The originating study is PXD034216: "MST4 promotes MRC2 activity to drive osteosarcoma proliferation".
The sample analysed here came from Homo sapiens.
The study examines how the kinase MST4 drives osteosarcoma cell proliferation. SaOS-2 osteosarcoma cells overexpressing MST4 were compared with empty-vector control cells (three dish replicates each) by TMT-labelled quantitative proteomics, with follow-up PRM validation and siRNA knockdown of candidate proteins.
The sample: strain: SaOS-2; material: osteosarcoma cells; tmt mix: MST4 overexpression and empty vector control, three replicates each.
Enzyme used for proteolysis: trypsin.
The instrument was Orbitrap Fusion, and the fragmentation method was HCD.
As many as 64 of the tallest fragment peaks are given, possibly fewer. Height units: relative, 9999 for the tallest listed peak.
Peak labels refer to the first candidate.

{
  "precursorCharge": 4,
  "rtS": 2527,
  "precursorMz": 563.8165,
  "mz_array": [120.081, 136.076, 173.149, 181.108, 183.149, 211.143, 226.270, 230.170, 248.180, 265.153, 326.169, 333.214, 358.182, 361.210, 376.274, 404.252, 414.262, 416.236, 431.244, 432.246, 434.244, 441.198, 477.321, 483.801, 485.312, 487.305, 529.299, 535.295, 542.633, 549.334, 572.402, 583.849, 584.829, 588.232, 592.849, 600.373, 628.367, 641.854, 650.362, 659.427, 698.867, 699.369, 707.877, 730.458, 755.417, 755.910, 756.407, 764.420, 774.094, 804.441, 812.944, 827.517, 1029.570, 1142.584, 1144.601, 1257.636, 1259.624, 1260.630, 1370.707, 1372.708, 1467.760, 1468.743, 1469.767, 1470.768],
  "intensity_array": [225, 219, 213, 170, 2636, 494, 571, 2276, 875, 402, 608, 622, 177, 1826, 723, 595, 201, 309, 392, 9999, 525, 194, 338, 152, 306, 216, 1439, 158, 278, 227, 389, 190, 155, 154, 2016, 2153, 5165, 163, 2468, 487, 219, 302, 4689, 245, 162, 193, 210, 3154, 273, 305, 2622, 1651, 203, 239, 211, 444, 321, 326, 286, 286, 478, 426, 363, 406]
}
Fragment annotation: y1+ +K[+229.1629] (376.274), y2+ +T (477.321), y4+ +S[-18.0106]L (659.427), y5+ +A (730.458), y6+ +P (827.517), y6++ (414.262), y8++ +NR (549.334), y9++ +S (592.849), y10++ +D (650.362), y11++ +D (707.877), y12++ +L (764.420), y13++ +P (812.944), b1+ +[+229.1629]-M (361.210), b2+ +A (432.246), b3+ +P (529.299), b4+ +V (628.367), y7-NH3++ (483.801), y9-H2O++ (583.849), y10-NH3++ (641.854), y11-H2O++ (698.867), y11-NH3++ (699.369), y12-H2O++ (755.417), y12-NH3++ (755.910), a1+ (333.214), a2+ (404.252), a4+ (600.373), int. PL-CO (183.149), int. PL (211.143), int. PLD (326.169), int. SNR (358.182), int. PLDD (441.198), tag ion (230.170), y12-NH3++ isotope (756.407)
Putative peptide: [+229.1629]-MAPVPLDDSNRPAS[-18.0106]LTK[+229.1629] (confidence 70%); or [+229.1629]-MAPVPLDDSNRPASLT[-18.0106]K[+229.1629] (confidence 15%)
These differ only in where the modification sits.
Observed mass: 2251.237 Da